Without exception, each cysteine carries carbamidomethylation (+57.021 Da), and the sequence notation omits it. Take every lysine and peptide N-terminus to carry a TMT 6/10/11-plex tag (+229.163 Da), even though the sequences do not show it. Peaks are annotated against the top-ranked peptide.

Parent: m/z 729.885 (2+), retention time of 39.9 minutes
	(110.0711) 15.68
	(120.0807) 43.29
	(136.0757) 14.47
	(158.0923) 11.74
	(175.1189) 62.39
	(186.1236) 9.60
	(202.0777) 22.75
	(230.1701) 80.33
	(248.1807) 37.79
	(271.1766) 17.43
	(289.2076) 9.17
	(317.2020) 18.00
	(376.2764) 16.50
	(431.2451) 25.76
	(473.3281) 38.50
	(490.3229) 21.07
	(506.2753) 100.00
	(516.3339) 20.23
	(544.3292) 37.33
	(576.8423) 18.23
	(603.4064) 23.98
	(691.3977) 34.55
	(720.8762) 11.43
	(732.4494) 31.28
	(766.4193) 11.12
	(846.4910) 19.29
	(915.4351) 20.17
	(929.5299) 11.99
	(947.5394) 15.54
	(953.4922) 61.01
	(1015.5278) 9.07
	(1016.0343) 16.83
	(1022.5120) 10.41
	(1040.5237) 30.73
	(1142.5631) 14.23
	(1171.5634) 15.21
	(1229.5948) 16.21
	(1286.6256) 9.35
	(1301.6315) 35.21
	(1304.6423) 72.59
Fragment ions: y4 (506.2753); cleaved tag (230.1701); y1 (175.1189); b6 (953.4922); imm. F (120.0807); b3 (544.3292); b4 (691.3977); b7 (1040.5237); b2 (431.2451); a3 (516.3339); y7 (915.4351); b1 (317.2020); y2-NH3 (271.1766); b8 (1171.5634); y9 (1142.5631); y1-NH3 (158.0923); precursor-H2O++ (720.8762); b7-H2O (1022.5120); a1 (289.2076)
Ranking: {"SNIFFDSMLR": "99%"}
PTMs: only the fixed ones | Calculated monoisotopic mass: 1457.7540 Da | Matched intensity: 57% | Cleavages seen: 8 of 9 | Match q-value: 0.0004 | Neutral mass: 1457.755 Da | Order not fixed by the main ion series: F5-D6

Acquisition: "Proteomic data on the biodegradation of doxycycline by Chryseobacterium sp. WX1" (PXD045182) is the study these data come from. The biological material was derived from Chryseobacterium sp. P567. Sample conditions: strain: WX1; material: cells; time: 24 h; medium: doxycycline degradation medium. Cleaved with trypsin. Note that the data were acquired on Orbitrap Exploris 480 with HCD fragmentation.